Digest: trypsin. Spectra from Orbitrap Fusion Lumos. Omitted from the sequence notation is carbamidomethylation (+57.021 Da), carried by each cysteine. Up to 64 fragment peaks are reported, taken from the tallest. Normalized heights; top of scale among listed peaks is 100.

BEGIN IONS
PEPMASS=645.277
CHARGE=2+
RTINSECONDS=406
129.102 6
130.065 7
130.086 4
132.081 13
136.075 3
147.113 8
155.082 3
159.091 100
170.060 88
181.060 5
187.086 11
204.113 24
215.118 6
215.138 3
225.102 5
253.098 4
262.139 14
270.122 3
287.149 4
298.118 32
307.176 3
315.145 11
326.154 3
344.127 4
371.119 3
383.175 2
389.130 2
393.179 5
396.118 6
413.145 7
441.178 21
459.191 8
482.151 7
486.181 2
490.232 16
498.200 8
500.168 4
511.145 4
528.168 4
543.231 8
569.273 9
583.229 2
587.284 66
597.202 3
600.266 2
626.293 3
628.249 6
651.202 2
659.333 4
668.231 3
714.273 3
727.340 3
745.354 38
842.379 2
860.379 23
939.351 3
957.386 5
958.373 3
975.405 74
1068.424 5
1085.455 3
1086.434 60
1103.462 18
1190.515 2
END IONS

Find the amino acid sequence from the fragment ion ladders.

The 2+ precursor at m/z 645.277 corresponds to a neutral mass of 1288.539 Da.

Starting from water plus a proton (19.018), the y series reads from the C-terminus:
y1 147.113: +128.095 = K
y2 262.139: +115.026 = D
y3 393.179: +131.040 = M
y4 490.232: +97.053 = P
y5 587.284: +97.052 = P
y7 745.354: +158.070 = perhaps A + S, or G + T (order unknown)
y8 860.379: +115.025 = D
y9 975.405: +115.026 = D
y10 1103.462: +128.057 = Q
Intact peptide (MH+) less the final y ion: 186.08 = W

From these steps alone: WQDD[gap 158.070]PPMDK.

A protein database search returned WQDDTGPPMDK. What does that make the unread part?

Gap 158.070 -> TG (158.069)
Peptide mass: 1288.539 Da (calculated).

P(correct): 99%
Peak labels: imm W (159.091), y(9) (975.405), y(5) (587.284), y(10)-NH3 (1086.434), y(7) (745.354), b(2)-NH3 (298.118), y(8) (860.379), int PPMD (441.178), y(10) (1103.462), y(4) (490.232), y(2) (262.139), b(2) (315.145), y(5)-H2O (569.273), y(10)-H2O++ (543.231), y(1) (147.113), b(3)-NH3 (413.145), y(1)-H2O (129.102), y(3) (393.179), a(2) (287.149), y(1)-NH3 (130.086), int PMD (344.127), b(4)-NH3 (528.168), int PPM (326.154), y(7)-H2O (727.340), y(10)-H2O (1085.455), y(9)-NH3 (958.373), int GP (155.082), y(6)-H2O (626.293), int DDTG (389.130), int GPPM (383.175)